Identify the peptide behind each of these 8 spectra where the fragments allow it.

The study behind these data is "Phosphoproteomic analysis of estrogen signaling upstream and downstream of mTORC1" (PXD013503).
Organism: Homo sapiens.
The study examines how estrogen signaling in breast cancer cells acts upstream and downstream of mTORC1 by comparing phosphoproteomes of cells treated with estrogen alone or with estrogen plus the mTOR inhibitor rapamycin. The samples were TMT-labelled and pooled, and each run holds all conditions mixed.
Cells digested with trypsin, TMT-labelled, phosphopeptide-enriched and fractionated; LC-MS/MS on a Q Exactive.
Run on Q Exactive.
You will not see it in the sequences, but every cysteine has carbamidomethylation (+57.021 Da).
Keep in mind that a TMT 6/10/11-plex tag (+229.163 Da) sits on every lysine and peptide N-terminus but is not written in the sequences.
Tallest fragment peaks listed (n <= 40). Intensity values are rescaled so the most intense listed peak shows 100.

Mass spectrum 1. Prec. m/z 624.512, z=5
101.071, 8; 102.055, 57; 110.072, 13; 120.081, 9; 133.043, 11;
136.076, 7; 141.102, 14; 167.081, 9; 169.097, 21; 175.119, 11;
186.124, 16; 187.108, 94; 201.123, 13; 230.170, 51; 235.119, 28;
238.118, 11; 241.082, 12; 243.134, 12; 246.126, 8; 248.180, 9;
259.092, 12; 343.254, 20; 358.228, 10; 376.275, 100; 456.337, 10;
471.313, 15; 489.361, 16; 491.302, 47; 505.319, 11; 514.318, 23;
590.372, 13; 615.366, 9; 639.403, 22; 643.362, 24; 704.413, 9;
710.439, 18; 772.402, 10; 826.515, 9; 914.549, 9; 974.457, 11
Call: not identified

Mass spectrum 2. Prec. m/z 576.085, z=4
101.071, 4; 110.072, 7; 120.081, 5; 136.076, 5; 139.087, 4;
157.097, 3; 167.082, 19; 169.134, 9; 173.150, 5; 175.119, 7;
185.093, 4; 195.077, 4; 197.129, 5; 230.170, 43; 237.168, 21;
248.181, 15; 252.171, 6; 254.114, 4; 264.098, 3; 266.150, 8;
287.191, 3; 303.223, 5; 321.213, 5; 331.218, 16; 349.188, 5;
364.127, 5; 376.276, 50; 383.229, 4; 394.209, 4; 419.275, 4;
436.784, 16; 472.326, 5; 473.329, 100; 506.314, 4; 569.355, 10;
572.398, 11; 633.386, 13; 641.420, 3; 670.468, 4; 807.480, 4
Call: TPSKPPAQLSPS(+79.97)VPK (confidence 50%); alternatively TPSKPPAQLS(+79.97)PSVPK (confidence 50%)
Localization is not certain.
Fragment matches, taking the likeliest candidate:
m/z 376.28: y1
m/z 473.33: y2
m/z 237.17: y2 2+
m/z 572.40: y3
m/z 331.22: b1
m/z 436.78: b4 2+
m/z 569.36: b7 2+
m/z 633.39: b8 2+
m/z 641.42: y4-H3PO4
m/z 321.21: y4-H3PO4 2+
m/z 303.22: a1
m/z 157.10: PS-CO internal
m/z 167.08: PS-H2O internal
m/z 169.13: VP-CO internal
m/z 185.09: PS internal
m/z 197.13: VP internal
m/z 266.15: PPA internal
m/z 364.13: PS(+79.97)V internal
m/z 394.21: PPAQ internal
m/z 101.07: imm Q
m/z 230.17: tag ion

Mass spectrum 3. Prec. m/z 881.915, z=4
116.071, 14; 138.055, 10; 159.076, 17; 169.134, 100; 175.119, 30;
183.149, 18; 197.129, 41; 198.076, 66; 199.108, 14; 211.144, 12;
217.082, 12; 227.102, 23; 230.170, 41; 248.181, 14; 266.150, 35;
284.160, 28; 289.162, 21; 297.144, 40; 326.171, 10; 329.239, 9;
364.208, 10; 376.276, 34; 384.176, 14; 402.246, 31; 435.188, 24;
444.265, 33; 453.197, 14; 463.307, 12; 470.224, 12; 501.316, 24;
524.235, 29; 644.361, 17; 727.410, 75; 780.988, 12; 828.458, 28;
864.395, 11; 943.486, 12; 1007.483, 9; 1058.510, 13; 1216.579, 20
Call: no reliable match

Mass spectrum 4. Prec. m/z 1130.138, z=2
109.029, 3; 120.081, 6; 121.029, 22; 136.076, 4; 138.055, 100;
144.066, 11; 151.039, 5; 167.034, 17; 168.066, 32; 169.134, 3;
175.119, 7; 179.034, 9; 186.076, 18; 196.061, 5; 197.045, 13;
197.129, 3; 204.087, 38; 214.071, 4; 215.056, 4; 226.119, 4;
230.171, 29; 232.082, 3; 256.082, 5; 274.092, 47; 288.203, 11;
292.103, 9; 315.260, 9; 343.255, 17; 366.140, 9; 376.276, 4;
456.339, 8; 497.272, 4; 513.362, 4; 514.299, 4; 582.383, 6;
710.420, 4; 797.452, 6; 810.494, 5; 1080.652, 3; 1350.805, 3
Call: LLGS(+79.97)LDEVVLLSPVPELR as its M+1 isotope (confidence 99%)
Fragment matches:
m/z 175.12: y1
m/z 288.20: y2
m/z 514.30: y4
m/z 710.42: y6
m/z 797.45: y7
m/z 1350.81: y12
m/z 343.26: b1
m/z 456.34: b2
m/z 513.36: b3
m/z 497.27: y4-NH3
m/z 582.38: b4-H3PO4
m/z 810.49: b6-H3PO4
m/z 315.26: a1
m/z 1080.65: parent-H3PO4 2+
m/z 230.17: tag ion

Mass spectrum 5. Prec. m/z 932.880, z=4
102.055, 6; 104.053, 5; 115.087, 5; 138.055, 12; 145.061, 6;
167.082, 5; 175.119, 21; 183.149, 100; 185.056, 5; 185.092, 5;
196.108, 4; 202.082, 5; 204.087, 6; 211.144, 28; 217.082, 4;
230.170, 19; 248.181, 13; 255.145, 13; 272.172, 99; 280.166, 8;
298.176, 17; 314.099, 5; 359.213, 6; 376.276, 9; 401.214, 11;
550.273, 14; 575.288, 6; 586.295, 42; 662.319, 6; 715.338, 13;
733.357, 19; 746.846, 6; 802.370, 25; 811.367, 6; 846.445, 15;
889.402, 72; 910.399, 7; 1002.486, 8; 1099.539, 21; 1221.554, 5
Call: no peptide assigned

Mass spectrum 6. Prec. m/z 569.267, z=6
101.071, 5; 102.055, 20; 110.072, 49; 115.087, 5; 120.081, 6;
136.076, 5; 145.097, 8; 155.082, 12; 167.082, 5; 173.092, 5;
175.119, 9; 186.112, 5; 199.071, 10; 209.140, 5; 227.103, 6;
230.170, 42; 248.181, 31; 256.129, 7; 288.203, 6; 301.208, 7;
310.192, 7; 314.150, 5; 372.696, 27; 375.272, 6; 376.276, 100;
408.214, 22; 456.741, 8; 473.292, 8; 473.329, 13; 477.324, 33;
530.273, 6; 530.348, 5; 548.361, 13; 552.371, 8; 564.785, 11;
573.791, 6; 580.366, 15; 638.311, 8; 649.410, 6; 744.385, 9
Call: unassigned

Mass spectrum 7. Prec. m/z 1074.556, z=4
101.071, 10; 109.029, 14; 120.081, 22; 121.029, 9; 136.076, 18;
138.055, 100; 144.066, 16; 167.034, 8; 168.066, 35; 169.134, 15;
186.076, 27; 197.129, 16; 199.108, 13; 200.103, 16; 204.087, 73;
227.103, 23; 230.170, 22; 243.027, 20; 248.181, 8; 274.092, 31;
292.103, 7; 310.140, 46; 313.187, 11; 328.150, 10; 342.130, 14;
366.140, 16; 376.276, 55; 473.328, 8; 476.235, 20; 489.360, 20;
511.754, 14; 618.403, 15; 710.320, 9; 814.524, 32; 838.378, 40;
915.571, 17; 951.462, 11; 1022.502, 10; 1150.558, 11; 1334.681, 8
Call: unassigned

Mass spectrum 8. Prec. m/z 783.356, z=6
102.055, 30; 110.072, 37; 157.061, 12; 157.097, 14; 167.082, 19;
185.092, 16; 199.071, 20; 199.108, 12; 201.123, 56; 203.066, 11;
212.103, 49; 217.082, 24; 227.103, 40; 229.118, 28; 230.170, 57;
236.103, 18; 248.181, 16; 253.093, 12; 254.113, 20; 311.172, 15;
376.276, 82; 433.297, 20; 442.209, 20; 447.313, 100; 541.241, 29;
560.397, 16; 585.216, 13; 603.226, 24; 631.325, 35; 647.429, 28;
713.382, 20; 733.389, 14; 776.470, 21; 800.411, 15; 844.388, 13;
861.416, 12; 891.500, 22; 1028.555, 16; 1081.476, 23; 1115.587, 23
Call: not identified